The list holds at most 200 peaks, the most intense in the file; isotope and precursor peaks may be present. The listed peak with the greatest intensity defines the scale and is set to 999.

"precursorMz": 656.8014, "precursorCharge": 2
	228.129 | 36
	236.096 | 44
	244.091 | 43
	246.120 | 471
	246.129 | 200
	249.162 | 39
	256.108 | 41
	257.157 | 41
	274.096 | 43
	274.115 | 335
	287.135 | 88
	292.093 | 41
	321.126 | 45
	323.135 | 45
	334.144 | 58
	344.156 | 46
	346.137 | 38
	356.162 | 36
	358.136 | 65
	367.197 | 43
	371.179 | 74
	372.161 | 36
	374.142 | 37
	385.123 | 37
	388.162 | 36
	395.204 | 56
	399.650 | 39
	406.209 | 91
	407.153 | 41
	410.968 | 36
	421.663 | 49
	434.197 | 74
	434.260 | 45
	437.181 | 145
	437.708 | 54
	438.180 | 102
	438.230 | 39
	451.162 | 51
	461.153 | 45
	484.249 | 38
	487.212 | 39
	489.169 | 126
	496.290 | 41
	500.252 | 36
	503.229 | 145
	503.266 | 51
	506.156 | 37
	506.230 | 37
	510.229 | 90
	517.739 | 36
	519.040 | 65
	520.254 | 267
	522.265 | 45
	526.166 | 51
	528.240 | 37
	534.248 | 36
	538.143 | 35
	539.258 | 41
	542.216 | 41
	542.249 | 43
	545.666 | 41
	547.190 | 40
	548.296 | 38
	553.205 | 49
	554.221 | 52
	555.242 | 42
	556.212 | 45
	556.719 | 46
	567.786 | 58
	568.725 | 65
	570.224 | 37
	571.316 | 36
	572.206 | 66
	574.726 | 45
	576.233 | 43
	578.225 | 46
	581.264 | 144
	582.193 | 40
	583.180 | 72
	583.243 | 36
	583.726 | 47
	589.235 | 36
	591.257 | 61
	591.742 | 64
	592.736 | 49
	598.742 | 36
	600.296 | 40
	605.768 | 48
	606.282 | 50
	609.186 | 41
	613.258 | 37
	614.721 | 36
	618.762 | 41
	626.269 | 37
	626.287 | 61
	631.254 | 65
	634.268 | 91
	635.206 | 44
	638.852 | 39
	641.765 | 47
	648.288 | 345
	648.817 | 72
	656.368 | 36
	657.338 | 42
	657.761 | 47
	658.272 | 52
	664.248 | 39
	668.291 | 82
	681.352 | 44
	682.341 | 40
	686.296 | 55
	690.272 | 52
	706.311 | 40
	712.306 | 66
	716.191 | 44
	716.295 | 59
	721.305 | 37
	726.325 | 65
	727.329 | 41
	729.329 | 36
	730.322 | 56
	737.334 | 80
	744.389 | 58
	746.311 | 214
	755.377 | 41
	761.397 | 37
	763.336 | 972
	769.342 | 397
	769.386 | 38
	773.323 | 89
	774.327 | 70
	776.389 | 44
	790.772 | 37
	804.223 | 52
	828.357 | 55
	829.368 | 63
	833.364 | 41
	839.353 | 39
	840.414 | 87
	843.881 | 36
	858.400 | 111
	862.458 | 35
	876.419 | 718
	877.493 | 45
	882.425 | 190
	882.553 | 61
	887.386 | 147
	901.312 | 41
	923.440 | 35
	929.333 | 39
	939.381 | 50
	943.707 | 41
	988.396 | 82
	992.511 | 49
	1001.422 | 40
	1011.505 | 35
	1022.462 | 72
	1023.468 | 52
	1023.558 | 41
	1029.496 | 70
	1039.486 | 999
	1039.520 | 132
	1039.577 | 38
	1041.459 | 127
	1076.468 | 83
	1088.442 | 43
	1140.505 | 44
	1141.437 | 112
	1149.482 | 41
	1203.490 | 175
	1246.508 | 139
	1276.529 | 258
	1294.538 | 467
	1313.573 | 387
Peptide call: SWYINENMQK
Estimated confidence: almost certain
Other contenders: none found
Mods: none; Formula: C58H85N15O18S; Calculated monoisotopic mass: 1311.5918 Da; Error: -2.7 ppm; Backbone bonds with an ion: 5 of 9; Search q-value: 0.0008; Neutral mass: 1311.588 Da; Residues whose order the peaks leave open: S1-W2, N5-E6, M8-K10
Peak identities: 244.091 [NE internal], 246.120 [a2], 256.108 [b2-H2O], 257.157 [y2-H2O], 274.115 [b2], 358.136 [NEN internal], 406.209 [y3], 437.181 [b3], 503.229 [y4-NH3], 520.254 [y4], 648.288 [precursor-NH3 2+], 746.311 [y6-NH3], 763.336 [y6], 858.400 [y7-H2O], 876.419 [y7], 1022.462 [y8-NH3], 1023.468 [y8-NH3 iso1], 1039.486 [y8]

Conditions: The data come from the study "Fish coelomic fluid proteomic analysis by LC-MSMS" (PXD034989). The proteins were cleaved with trypsin. Spectra from timsTOF Pro.